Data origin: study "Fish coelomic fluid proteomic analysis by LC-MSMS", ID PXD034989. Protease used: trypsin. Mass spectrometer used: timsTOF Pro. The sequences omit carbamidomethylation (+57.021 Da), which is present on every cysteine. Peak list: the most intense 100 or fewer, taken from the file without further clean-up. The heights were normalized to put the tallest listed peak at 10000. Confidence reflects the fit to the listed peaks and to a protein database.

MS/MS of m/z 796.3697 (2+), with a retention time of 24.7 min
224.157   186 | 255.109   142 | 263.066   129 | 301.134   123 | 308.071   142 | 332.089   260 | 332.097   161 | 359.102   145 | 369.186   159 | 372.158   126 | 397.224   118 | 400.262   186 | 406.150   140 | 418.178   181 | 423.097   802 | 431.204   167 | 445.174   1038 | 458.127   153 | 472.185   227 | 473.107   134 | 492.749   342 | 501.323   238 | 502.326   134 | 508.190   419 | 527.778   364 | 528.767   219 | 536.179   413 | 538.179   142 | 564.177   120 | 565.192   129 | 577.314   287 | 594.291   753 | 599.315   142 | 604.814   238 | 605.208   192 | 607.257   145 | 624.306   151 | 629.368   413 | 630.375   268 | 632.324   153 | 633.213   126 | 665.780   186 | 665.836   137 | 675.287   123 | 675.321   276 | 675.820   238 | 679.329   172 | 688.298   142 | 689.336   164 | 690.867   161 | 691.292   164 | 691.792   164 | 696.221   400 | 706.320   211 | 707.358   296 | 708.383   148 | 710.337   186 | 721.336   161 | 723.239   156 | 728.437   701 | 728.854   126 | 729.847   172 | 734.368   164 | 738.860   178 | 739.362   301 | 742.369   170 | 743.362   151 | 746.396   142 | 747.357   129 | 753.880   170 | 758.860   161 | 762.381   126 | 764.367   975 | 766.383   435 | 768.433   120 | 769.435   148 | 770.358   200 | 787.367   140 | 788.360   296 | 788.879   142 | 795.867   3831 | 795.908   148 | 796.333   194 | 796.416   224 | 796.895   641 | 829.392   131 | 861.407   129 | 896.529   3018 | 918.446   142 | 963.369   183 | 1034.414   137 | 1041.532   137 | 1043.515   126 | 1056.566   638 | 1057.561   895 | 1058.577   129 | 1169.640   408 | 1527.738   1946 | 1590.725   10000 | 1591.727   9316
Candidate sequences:
1. DM(ox)CLCPAVQTRPK: 0.99
Modifications: oxidation on M2 | Calculated monoisotopic mass: 1590.7317 Da | Explained intensity: 39% | Backbone bonds with an ion: 9 of 12 | Order not shown by the fragments: P6-A7, R11-K13
Peak labels: 263.066: b2, 359.102: b3-CH4SO, 400.262: y3, 423.097: b3, 472.185: b4-CH4SO, 501.323: y4, 502.326: y4 isotope, 508.190: a4, 536.179: b4, 629.368: y5, 630.375: y5 isotope, 665.780: b11-H2O(2+), 696.221: b5, 728.437: y6, 729.847: y12-H2O(2+), 738.860: y12(2+), 739.362: y12(2+) isotope, 764.367: prec-CH4SO(2+), 787.367: prec-H2O(2+), 896.529: y8, 963.369: b8, 1056.566: y9, 1169.640: y10, 1591.727: prec